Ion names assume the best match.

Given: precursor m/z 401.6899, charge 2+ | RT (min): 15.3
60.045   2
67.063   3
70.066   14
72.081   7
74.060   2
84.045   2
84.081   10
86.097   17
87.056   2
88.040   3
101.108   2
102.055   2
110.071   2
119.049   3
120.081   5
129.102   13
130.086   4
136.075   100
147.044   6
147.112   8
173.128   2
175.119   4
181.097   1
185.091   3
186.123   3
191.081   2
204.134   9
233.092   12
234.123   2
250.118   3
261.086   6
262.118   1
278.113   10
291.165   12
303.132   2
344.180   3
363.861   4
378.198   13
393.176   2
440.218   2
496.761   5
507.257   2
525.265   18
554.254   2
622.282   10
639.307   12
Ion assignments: 147.112 y1+ +K, 204.134 y2+ +G, 291.165 y3+ +S, 378.198 y4+ +S, 525.265 y5+ +F, 639.307 y6+ +N, 278.113 b2+ +YN, 129.102 y1-H2O+, 130.086 y1-NH3+, 186.123 y2-H2O+, 507.257 y5-H2O+, 622.282 y6-NH3+, 261.086 b2-NH3+, 250.118 a2+, 393.176 parent-NH3++, 234.123 NF-CO internal, 262.118 NF internal, 60.045 imm. S, 84.081 imm. K-NH3, 87.056 imm. N, 101.108 imm. K, 120.081 imm. F, 136.075 imm. Y
Match: YNFSSGK
Chance of being right: 99%
Next best: n/a
Modifications: none; Molecular formula: C36H51N9O12; Monoisotopic mass: 801.3657 Da; Precursor mass error: -0.6 ppm; Share of listed intensity explained: 70%; Precursor neutral mass: 801.365 Da

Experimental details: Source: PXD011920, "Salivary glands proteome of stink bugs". Salivary glands of four mature females per species dissected, sonicated in extraction buffer, centrifuged; reduced, alkylated, 2D Clean-Up Kit, in-solution trypsin digestion; nanoLC-ESI Q Exactive Plus, positive mode. Sample conditions: material: salivary glands (mature females); extract: soluble protein, trypsin digest. The sample was digested using trypsin. What were the spectra measured on? Q Exactive Plus.